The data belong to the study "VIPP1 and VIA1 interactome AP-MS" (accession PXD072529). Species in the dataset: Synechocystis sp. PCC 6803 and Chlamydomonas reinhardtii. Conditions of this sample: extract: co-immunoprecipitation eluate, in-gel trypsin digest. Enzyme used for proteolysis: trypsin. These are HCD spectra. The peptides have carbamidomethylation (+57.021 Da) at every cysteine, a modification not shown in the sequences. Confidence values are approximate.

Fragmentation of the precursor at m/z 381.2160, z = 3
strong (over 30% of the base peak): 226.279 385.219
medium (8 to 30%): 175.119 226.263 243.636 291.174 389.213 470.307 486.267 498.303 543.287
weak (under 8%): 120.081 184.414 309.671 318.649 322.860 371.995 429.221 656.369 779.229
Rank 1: RVEITGPVDR
Probability: 99%
PTMs: none; Precursor error: +0.9 ppm; Share of listed intensity explained: 56%; Backbone bonds with an ion: 6 of 9; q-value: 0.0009; From protein: Malate synthase (MS1, Q6X898); Organism: Chlamydomonas reinhardtii
Assignments: 120.081: b2-17^2 | 175.119: y1 | 243.636: y4^2 | 291.174: b5-18^2 | 385.219: b3 | 389.213: y3 | 470.307: a4 | 486.267: y4 | 498.303: b4 | 543.287: y5 | 656.369: b6